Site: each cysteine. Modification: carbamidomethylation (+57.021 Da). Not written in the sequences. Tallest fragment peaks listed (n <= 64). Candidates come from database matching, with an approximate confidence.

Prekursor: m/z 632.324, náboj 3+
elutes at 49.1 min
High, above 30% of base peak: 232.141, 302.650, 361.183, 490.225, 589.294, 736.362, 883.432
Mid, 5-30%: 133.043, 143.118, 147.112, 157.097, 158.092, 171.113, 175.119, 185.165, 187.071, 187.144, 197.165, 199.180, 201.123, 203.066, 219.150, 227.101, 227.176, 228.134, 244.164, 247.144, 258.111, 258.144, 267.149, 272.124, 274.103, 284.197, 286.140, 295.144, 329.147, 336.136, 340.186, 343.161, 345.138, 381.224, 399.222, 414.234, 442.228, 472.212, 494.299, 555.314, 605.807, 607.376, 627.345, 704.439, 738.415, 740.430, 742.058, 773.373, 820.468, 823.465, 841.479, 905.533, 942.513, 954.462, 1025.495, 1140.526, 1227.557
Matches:
1. GVDGILLSDAAFFVEEGR (99%)
Mods: none
Chemical formula: C85H131N21O28
Explained intensity: 72%
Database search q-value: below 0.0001
Ions assigned: internal-GI-CO 143.118, b2 157.097, y1-NH3 158.092, internal-GI 171.113, y1 175.119, internal-DA 187.071, internal-IL-CO 199.180, internal-LS 201.123, internal-SD 203.066, internal-FV-CO 219.150, internal-IL 227.176, y2 232.141, internal-FV 247.144, internal-DAA 258.111, internal-FF-CO 267.149, b3 272.124, internal-SDA 274.103, internal-GIL 284.197, internal-DGI 286.140, internal-FF 295.144, b4 329.147, internal-SDAA 345.138, y3 361.183, internal-DGIL 399.222, a5 414.234, b5 442.228, y4-H2O 472.212, y4 490.225, b6 555.314, y5 589.294, y6 736.362, y7 883.432, y8 954.462, y9 1025.495, y10 1140.526, y11 1227.557

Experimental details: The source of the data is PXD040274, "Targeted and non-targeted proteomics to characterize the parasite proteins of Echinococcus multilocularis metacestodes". Sample from Echinococcus multilocularis. The peptides come from proteins digested with trypsin. The fragments were produced by HCD.